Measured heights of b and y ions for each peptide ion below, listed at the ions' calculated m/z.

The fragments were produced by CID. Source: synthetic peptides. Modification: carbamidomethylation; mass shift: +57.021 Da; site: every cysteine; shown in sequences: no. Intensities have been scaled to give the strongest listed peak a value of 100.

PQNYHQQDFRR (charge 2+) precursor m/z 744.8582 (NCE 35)
226.1186=4% "b2"
331.2201=1% "y2"
340.1616=8% "b3"
361.1906=1% "y5++"
384.6748=1% "b6++"
425.2199=1% "y6++"
478.2885=51% "y3"
493.7494=2% "y7++"
503.2249=5% "b4"
506.2176=1% "b8++"
575.2811=14% "y8++"
593.3154=7% "y4"
632.3025=20% "y9++"
640.2838=17% "b5"
657.8024=15% "b10++"
696.3318=15% "y10++"
721.3740=5% "y5"
768.3423=11% "b6"
849.4326=4% "y6"
896.4009=13% "b7"
986.4915=7% "y7"
1011.4279=100% "b8"
1149.5548=2% "y8"
1158.4963=3% "b9"
1263.5978=1% "y9"
1314.5974=36% "b10"

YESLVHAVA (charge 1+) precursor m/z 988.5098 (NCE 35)
397.2194=4% "y4"
493.2293=1% "b4"
496.2878=2% "y5"
592.2977=1% "b5"
609.3719=1% "y6"
696.4039=4% "y7"
729.3566=24% "b6"
800.3937=60% "b7"
899.4622=100% "b8"

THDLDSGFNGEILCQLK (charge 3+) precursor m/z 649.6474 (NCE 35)
234.1161=1% "b4++"
239.1139=4% "b2"
260.1969=11% "y2"
331.1887=11% "y5++"
335.1456=1% "b6++"
354.1408=6% "b3"
363.6563=2% "b7++"
387.7307=32% "y6++"
388.2554=32% "y3"
437.1905=9% "b8++"
452.2520=5% "y7++"
467.2249=5% "b4"
480.7628=10% "y8++"
494.2120=19% "b9++"
522.7227=13% "b10++"
537.7842=23% "y9++"
548.2861=91% "y4"
582.2518=18% "b5"
587.2440=91% "b11++"
611.3184=13% "y10++"
661.3702=100% "y5"
669.2839=8% "b6"
683.3452=16% "y12++"
700.3281=71% "b13++"
726.3053=13% "b7"
740.8586=11% "y13++"
774.4542=63% "y6"
780.3434=22% "b14++"
797.4007=4% "y14++"
844.3727=25% "b15++"
873.3737=25% "b8"
903.4968=9% "y7"
923.4436=5% "y16++"
960.5182=14% "y8"
987.4166=14% "b9"
1044.4381=4% "b10"
1074.5612=3% "y9"
1173.4807=15% "b11"
1221.6296=1% "y10"
1286.5648=3% "b12"
1399.6488=1% "b13"

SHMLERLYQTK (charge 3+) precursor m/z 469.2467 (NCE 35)
147.1128=1% "y1"
225.0982=18% "b2"
235.1150=1% "b4++"
248.1605=1% "y2"
270.1448=1% "y4++"
299.6363=1% "b5++"
326.6869=1% "y5++"
356.1387=5% "b3"
376.2191=1% "y3"
377.6869=2% "b6++"
404.7374=5% "y6++"
434.2289=3% "b7++"
515.7606=2% "b8++"
525.8007=17% "y8++"
539.2824=1% "y4"
579.7899=4% "b9++"
591.3210=100% "y9++"
598.2654=1% "b5"
630.3137=5% "b10++"
652.3665=1% "y5"
659.8505=1% "y10++"
754.3665=1% "b6"
808.4676=1% "y6"
867.4506=1% "b7"
937.5101=1% "y7"
1030.5139=1% "b8"
1050.5942=1% "y8"
1158.5724=1% "b9"